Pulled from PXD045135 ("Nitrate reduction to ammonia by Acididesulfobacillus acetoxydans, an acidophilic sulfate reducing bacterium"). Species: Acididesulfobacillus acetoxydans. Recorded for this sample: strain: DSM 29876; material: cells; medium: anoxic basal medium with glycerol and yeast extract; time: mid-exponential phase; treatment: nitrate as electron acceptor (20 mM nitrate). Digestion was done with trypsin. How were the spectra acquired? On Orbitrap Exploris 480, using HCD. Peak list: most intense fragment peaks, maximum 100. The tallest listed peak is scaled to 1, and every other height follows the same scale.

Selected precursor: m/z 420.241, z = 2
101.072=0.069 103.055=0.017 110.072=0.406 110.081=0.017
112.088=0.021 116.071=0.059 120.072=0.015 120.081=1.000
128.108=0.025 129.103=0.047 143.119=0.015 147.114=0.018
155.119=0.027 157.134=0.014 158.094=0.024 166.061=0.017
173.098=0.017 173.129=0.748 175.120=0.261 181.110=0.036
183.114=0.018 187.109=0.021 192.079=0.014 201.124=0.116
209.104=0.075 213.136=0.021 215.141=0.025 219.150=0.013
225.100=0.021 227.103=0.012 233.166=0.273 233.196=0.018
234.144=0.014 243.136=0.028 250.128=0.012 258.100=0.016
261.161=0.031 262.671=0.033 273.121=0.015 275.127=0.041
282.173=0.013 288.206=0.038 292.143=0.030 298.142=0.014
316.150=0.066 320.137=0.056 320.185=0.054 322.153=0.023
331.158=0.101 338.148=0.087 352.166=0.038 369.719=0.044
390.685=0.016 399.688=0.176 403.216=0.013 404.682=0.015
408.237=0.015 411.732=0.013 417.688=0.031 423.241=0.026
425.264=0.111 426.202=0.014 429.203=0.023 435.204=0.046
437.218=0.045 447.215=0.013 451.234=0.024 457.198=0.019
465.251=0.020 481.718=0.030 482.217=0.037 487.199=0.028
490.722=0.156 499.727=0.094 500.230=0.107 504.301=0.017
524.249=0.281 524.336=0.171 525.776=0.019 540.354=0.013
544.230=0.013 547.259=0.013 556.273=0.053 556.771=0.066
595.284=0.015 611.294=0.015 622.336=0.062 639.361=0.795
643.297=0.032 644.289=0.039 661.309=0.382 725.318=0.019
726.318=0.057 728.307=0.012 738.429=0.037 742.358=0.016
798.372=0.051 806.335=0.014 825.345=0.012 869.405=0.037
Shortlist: {"TVDVHIR": "99%"}
Molecular formula: C36H62N12O11
Theoretical neutral mass: 838.4661 Da
Bonds covered: 6 of 6
Precursor neutral mass: 838.467 Da
Residues the ladder does not order: none
Fragment assignments: y_5 = 639.361 | a_2 = 173.129 | immonium H = 110.072 | y_1 = 175.120 | y_4 = 524.336 | b_2 = 201.124 | y_3 = 425.264 | b_3 = 316.150 | y_5-NH3 = 622.336 | y_5++ = 320.185 | y_6++ = 369.719 | int. DVH = 352.166 | y_2 = 288.206 | y_6 = 738.429 | y_4++ = 262.671 | int. VDVH = 451.234 | y_1-NH3 = 158.094 | immonium R-NH3 = 112.088 | int. DVHI = 465.251 | b_2-H2O = 183.114 | y_3-NH3 = 408.237 | b_3-H2O = 298.142 | p-NH3++ = 411.732
Likely co-fragmented peptide: FIEAHHSFDR, charge 3, m/z 420.21; its peaks: b_2 = 261.161 | y_3 = 437.218 | y_4 = 524.249 | y_5 = 661.309 | y_6 = 798.372 | y_7 = 869.405